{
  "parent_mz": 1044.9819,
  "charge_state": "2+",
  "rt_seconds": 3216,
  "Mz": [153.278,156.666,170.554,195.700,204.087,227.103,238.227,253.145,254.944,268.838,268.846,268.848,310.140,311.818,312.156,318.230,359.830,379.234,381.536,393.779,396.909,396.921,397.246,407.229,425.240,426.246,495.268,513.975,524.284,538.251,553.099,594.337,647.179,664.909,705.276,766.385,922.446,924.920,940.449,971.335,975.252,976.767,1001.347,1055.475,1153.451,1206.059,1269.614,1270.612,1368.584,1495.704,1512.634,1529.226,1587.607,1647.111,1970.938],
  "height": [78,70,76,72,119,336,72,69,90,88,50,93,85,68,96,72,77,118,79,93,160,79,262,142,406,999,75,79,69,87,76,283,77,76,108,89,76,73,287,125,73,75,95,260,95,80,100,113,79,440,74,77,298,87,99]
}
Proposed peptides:
- [Gln->pyro-Glu]-QISLAPETLDSSGDVS[Phospho]PGPR | 99%
Chemical formula: C85H138N23O36P
Monoisotopic mass: 2087.9412 Da
Precursor mass error: +3.8 ppm
Cleavages seen: 4 of 19
Taxon: Homo sapiens
Explained peaks: {"227.10": "int PE", "312.16": "b3", "397.25": "a4", "407.23": "b4-18", "425.24": "b4", "426.25": "y4", "495.27": "y5-98", "594.34": "y6-98", "766.39": "y8-98", "940.45": "y10-98", "1055.48": "y11-98", "1153.45": "y11", "1269.61": "y13-98", "1270.61": "y13-98 isotope", "1495.70": "y15-98"}

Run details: Species of origin: Homo sapiens. Sample conditions: strain: U2OS expressing HA-RelA; material: HA-RelA immunoprecipitate from cell lysate; genotype: stable HA-RelA expression; extract: TiO2 phosphopeptide enrichment; medium: DMEM with 10% fetal bovine serum. The proteins had been digested by trypsin. The spectra come from Q Exactive HF, and fragmentation was by CID.